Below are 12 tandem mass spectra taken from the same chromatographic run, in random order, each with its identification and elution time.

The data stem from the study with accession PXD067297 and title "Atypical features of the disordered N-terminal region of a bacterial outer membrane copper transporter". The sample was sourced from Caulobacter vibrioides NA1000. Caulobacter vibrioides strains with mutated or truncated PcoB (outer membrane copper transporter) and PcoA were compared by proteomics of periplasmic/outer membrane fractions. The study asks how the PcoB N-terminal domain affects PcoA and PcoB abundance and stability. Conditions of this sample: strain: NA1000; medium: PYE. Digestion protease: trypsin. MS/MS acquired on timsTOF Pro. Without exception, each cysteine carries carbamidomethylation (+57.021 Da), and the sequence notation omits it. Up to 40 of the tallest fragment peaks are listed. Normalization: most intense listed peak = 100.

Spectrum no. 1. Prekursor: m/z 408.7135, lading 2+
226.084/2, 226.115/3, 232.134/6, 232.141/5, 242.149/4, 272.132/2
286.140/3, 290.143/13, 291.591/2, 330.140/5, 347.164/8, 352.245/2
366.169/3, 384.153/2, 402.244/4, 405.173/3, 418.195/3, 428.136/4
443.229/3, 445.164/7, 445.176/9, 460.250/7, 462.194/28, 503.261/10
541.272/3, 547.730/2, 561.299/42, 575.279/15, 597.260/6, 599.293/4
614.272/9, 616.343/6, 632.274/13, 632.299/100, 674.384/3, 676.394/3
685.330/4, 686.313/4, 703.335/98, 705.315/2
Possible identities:
1. IAGLGDDR (confidence 99%)
Fragment ions:
242.149	b3
272.132	y2-H2O
286.140	int(LGD)
290.143	y2
405.173	y3
445.164	y4-NH3
462.194	y4
575.279	y5
632.299	y6
685.330	y7-H2O
686.313	y7-NH3
703.335	y7
Eluted at 18.4 min

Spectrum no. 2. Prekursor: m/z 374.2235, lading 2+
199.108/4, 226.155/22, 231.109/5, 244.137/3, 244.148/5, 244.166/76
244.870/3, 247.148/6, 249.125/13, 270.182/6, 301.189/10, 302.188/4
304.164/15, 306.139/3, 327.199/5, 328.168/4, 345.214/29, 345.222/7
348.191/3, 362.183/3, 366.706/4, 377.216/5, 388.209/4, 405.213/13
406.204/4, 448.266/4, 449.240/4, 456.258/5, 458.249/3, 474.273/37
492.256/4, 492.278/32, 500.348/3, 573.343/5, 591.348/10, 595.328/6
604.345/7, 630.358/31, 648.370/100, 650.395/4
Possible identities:
1. VGVFTPK (confidence 99%)
Fragment ions:
199.108	int(TP)
226.155	y2-H2O
244.166	y2
249.125	int(FT)
304.164	int(GVF)
327.199	y3-H2O
345.214	y3
348.191	int(VFT)
405.213	int(GVFT)
474.273	y4-H2O
492.278	y4
573.343	y5-H2O
591.348	y5
630.358	y6-H2O
648.370	y6
Eluted at 23.1 min

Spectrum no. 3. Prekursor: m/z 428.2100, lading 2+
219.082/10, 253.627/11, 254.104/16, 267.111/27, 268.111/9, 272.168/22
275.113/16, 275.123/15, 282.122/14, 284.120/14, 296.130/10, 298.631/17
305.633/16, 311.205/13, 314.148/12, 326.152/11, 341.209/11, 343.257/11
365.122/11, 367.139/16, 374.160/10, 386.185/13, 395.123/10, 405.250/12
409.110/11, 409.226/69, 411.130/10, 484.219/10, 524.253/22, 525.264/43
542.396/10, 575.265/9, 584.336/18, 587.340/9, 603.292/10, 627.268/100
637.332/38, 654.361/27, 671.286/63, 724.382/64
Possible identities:
1. MSLDHPR (confidence 99%)
Fragment ions:
219.082	b2
253.627	y4-H2O^2+
272.168	y2
314.148	b3-H2O
409.226	y3
524.253	y4
637.332	y5
724.382	y6
Eluted at 13.2 min

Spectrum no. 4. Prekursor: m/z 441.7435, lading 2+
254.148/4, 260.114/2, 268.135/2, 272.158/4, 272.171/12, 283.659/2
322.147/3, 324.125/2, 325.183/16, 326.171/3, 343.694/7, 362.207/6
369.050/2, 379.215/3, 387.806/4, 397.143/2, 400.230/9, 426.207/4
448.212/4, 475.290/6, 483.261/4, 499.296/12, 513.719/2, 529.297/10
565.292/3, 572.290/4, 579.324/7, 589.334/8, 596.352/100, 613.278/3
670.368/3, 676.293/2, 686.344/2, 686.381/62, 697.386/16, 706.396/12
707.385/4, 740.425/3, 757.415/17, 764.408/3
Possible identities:
1. TGQPVQPR (confidence 99%)
Fragment ions:
272.171	y2
400.230	y3
483.261	b5
499.296	y4
579.324	y5-NH3
596.352	y5
707.385	y6-NH3
764.408	y7-NH3
Eluted at 9.9 min

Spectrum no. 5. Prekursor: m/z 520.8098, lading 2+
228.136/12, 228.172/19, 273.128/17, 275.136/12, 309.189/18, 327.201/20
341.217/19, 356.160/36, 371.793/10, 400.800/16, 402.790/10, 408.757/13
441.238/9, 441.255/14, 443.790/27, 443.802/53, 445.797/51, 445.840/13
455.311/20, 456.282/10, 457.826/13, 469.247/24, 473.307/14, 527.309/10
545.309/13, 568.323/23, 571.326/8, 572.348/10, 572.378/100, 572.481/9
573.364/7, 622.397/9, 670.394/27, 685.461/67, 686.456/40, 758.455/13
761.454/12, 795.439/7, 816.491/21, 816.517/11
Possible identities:
1. [Gln->pyro-Glu]-QIMLVQVVK (confidence 99%)
Fragment ions:
228.172	y2-H2O
327.201	int(VQV)
341.217	int(LVQ)
356.160	b3
408.757	y7^2+
441.255	a4
456.282	y4-NH3
469.247	b4
473.307	y4
568.323	b5
572.378	y5
685.461	y6
795.439	b7
816.491	y7
Eluted at 52.0 min

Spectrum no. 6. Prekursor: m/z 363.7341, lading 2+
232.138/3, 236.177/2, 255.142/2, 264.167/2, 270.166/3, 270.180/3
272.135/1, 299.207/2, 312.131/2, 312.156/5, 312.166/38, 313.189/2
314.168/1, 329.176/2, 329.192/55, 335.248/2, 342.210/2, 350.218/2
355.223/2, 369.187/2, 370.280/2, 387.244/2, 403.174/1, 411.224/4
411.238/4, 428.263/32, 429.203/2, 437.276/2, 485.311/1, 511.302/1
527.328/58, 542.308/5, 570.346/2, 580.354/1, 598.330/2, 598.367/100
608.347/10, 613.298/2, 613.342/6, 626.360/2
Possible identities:
1. KAVVPGR (confidence 99%)
Fragment ions:
232.138	y2
264.167	y5^2+
270.180	int(AVV)
299.207	b3
312.166	y3-NH3
329.192	y3
355.223	p-NH3^2+
411.238	y4-NH3
428.263	y4
527.328	y5
598.367	y6
Eluted at 9.4 min

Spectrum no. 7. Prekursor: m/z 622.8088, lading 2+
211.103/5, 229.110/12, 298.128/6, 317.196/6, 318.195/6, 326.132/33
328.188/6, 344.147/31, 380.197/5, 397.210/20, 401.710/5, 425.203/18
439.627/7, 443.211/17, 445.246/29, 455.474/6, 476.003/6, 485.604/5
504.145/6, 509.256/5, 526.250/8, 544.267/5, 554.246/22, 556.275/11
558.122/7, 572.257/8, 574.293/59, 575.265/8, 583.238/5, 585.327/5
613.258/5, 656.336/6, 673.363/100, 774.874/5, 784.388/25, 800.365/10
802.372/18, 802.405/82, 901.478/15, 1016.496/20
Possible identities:
1. EVDVEVEQAAR (confidence 99%)
Fragment ions:
317.196	y3
326.132	b3-H2O
328.188	int(VEV)
344.147	b3
401.710	y7^2+
425.203	b4-H2O
443.211	b4
445.246	y4
554.246	b5-H2O
556.275	y5-H2O
572.257	b5
574.293	y5
656.336	y6-NH3
673.363	y6
784.388	y7-H2O
800.365	b7
802.405	y7
901.478	y8
1016.496	y9
Eluted at 22.3 min

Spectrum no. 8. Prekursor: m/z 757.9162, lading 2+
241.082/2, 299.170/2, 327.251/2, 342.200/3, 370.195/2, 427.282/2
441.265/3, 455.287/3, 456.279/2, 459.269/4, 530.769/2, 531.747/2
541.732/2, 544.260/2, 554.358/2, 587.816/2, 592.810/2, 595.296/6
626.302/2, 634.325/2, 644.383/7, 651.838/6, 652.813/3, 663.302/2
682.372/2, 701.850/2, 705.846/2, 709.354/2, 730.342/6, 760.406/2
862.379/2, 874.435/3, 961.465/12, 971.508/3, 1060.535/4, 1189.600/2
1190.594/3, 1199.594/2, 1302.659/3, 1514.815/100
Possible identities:
1. IVIEVSDDGKGINR (confidence 99%)
Fragment ions:
342.200	int(VIE)
455.287	b4
459.269	y4
530.769	y10^2+
554.358	b5
595.296	y11^2+
644.383	y6
651.838	y12^2+
874.435	y8
961.465	y9
1060.535	y10
1189.600	y11
1302.659	y12
1514.815	p
Eluted at 26.9 min

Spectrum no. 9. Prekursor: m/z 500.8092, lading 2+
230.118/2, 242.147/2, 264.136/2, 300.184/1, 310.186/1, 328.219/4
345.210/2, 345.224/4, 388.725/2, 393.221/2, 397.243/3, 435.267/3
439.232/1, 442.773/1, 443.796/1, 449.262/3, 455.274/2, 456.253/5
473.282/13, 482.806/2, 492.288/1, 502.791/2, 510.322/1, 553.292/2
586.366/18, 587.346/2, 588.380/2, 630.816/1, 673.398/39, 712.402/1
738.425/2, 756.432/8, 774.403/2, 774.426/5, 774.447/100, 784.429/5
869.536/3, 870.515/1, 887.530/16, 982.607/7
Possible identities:
1. LLTSLQGLR (confidence 99%)
Fragment ions:
242.147	int(LQ)
328.219	b3
345.224	y3
397.243	b4-H2O
435.267	y8-H2O^2+
455.274	y4-H2O
456.253	y4-NH3
473.282	y4
586.366	y5
673.398	y6
756.432	y7-H2O
774.447	y7
887.530	y8
Eluted at 35.0 min

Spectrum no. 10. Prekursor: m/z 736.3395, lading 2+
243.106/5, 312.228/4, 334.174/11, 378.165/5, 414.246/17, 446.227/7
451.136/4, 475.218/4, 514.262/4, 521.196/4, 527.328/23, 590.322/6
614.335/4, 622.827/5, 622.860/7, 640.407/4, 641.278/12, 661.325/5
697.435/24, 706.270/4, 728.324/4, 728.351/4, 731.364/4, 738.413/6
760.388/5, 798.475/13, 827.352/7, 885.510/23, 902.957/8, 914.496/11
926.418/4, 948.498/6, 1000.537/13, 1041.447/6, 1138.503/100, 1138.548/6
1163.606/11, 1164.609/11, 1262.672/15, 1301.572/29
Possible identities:
1. IGYPDVWEDYSK (confidence 99%)
Fragment ions:
334.174	b3
475.218	int(YPDV)
641.278	y5
827.352	y6
926.418	y7
1041.447	y8
1138.503	y9
1301.572	y10
Eluted at 39.4 min

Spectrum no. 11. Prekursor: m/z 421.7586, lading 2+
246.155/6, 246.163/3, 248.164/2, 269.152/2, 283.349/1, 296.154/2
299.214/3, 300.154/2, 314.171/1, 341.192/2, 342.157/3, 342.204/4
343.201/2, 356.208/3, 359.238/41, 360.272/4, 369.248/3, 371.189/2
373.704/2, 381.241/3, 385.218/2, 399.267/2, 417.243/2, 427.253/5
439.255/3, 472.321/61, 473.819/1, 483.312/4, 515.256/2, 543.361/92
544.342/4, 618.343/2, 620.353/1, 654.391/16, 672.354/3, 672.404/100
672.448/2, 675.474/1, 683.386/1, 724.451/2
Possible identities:
1. GLEALIAR (confidence 99%)
Fragment ions:
246.155	y2
300.154	b3
314.171	int(LEA)
359.238	y3
369.248	int(ALIA)
371.189	b4
427.253	int(LEAL)
472.321	y4
543.361	y5
654.391	y6-H2O
672.404	y6
Eluted at 35.4 min

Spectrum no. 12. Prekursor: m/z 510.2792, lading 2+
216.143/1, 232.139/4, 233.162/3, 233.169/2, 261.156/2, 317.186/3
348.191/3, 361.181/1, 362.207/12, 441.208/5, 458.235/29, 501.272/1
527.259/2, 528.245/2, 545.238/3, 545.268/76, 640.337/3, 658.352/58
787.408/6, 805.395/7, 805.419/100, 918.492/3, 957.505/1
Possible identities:
1. TLFLSPEGR (confidence 99%)
Fragment ions:
232.139	y2
348.191	int(FLS)
361.181	y3
362.207	b3
441.208	y4-NH3
458.235	y4
501.272	p-H2O^2+
527.259	y5-H2O
528.245	y5-NH3
545.268	y5
640.337	y6-H2O
658.352	y6
787.408	y7-H2O
805.419	y7
Eluted at 33.7 min